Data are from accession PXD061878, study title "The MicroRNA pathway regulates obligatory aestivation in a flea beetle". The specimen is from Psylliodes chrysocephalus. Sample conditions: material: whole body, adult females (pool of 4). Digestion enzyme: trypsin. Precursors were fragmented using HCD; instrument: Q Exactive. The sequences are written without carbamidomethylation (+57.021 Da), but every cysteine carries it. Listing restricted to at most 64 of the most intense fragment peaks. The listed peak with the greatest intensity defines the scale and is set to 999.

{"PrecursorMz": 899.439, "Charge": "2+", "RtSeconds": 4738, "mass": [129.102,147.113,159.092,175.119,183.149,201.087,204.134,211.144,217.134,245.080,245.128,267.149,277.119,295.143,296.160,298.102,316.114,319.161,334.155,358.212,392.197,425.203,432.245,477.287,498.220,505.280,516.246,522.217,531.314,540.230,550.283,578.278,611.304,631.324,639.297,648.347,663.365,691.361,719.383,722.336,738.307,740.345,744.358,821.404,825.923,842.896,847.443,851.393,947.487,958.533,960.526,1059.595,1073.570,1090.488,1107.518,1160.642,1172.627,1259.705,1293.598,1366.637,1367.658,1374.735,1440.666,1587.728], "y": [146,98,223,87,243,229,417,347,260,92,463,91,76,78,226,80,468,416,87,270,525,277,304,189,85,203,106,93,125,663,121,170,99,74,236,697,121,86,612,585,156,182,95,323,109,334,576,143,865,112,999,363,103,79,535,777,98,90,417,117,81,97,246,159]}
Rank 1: IPFFWCPTSMVIN(deam)GK
How sure: 99%
Modified residues: deamidation on N13 | Share of listed intensity explained: 42% | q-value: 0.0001 | Source protein: Trans-1,2-dihydrobenzene-1,2-diol dehydrogenase (PSYICH_LOCUS4886, A0A9P0CIA7) | Protein positions: 249-263 | Species: Psylliodes chrysocephalus | Residues the ladder does not order: P7-M10
Annotation: y9 947.487, y10 1107.518, int(PFF) 392.197, y2 204.134, y11 1293.598, y3 319.161, b2 211.144, y14^2+ 842.896, y4 432.245, b3 358.212, y12 1440.666, a2 183.149, immonium W 159.092, b4 505.280, a4 477.287, int(PFFW) 578.278, y13 1587.728, int(PFFWC) 738.307, y1-H2O 129.102, b6 851.393, y5 531.314, a5 663.365, b11 1366.637, int(PTSMV) 516.246, y1 147.113, b5 691.361, y10-NH3 1090.488